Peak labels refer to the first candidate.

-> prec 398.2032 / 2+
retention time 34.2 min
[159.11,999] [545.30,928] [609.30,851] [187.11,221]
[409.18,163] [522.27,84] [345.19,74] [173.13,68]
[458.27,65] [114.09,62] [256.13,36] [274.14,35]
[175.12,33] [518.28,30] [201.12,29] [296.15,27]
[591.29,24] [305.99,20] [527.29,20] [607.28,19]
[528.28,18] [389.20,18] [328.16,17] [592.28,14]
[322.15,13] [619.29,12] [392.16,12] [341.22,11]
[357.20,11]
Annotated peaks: 159.11 is a2+ | 173.13 is int. SL-CO | 175.12 is y1+ | 187.11 is b2+ | 201.12 is int. SL | 256.13 is b3-H2O+ | 274.14 is b3+ | 296.15 is y5-H2O++ | 322.15 is y2+ | 345.19 is y3-CH4SO+ | 389.20 is precursor-H2O++ | 392.16 is y3-NH3+ | 409.18 is y3+ | 458.27 is y4-CH4SO+ | 522.27 is y4+ | 545.30 is y5-CH4SO+ | 591.29 is y5-H2O+ | 592.28 is y5-NH3+ | 609.30 is y5+
Shortlist:
1. SVSLSM[Oxidation]R (prob. 99%)
Source protein: BCL2/adenovirus E1B 19 kDa protein-interacting protein 3-like (BNIP3L, O60238)
Location: 164-170
Taxon: Homo sapiens

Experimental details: Sample organism: Homo sapiens. Digestion enzyme: trypsin. Fragmentation used: HCD.